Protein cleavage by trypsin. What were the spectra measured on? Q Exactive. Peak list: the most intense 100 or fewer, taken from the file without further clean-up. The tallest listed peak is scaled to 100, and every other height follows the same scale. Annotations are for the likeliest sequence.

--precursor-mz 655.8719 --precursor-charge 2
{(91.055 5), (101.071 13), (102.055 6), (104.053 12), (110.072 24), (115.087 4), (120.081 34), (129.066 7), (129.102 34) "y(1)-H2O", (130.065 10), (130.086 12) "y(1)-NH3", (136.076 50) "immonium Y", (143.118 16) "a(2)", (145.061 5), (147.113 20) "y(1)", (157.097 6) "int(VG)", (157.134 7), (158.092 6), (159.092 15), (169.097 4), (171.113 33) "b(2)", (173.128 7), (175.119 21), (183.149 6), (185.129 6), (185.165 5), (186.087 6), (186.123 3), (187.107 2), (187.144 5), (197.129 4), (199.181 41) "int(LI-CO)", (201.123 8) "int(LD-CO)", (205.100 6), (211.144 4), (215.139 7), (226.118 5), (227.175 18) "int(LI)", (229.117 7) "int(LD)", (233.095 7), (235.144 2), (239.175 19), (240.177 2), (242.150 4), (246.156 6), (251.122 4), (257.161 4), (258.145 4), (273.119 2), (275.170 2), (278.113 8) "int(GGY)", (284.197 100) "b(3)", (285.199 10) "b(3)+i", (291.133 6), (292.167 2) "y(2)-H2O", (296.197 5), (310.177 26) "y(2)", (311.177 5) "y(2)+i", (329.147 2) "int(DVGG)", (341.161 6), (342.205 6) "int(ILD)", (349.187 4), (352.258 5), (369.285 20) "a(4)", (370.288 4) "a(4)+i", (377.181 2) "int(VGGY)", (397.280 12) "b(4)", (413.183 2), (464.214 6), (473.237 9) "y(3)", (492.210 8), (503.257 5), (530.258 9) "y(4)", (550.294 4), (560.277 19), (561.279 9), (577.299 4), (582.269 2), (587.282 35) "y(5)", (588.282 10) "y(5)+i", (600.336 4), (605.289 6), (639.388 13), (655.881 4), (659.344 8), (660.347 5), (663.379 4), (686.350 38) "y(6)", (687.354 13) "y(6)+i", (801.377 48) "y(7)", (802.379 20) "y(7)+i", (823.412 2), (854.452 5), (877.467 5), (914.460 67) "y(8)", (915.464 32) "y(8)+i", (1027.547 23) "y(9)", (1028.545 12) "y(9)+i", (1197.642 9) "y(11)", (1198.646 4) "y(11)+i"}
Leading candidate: LGLILDVGGYYK
Estimated confidence: 99%
Also possible: none
Molecular formula: C63H99N13O17 | Calculated mass: 1309.7282 Da | Intensity explained: 64% | Cleavages seen: 11 of 11 | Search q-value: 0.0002 | Neutral mass: 1309.729 Da